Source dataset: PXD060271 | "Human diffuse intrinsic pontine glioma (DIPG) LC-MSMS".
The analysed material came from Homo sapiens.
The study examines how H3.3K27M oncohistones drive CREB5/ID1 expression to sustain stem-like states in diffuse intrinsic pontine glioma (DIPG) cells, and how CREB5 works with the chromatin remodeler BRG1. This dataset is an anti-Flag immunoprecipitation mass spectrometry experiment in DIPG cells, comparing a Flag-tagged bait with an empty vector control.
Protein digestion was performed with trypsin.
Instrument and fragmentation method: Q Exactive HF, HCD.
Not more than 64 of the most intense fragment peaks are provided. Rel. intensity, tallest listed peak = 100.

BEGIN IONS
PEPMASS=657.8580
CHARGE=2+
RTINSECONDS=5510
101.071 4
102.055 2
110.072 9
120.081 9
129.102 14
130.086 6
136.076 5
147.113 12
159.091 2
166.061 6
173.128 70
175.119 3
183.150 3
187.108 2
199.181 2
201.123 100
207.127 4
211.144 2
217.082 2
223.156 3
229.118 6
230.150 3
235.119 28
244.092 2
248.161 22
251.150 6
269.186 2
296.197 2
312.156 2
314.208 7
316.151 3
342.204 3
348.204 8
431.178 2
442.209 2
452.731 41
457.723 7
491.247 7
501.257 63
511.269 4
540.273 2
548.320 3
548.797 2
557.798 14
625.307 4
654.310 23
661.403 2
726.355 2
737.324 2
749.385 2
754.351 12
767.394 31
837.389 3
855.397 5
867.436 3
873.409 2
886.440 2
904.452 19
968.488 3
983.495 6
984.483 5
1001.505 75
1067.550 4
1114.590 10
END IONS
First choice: TVLPHLYNETK (near certain, 99%)
Mods: none
Formula: C60H95N15O18
Theoretical neutral mass: 1313.6980 Da
Precursor error: +2.7 ppm
Matched intensity: 88%
Bond coverage: 8 of 10
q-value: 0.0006
Organism: Homo sapiens
Precursor neutral mass: 1313.701 Da
Peptide ends: one end was not made by the enzyme
Annotation: 102.06 is immonium E, 110.07 is immonium H, 129.10 is y1-H2O, 130.09 is y1-NH3, 136.08 is immonium Y, 147.11 is y1, 173.13 is a2, 183.15 is int LP-CO, 201.12 is b2, 211.14 is int LP, 223.16 is int HL-CO, 230.15 is y2-H2O, 235.12 is int PH, 244.09 is int NE, 248.16 is y2, 251.15 is int HL, 296.20 is b3-H2O, 314.21 is b3, 348.20 is int LPH, 452.73 is y7++, 491.25 is y4, 501.26 is y8++, 511.27 is int PHLY, 548.32 is b5, 548.80 is y9-H2O++, 557.80 is y9++, 625.31 is int PHLYN, 654.31 is y5, 661.40 is b6, 749.39 is y6-H2O, 754.35 is int PHLYNE, 767.39 is y6, 886.44 is y7-H2O, 904.45 is y7, 983.50 is y8-H2O, 984.48 is y8-NH3, 1001.51 is y8, 1067.55 is b9, 1114.59 is y9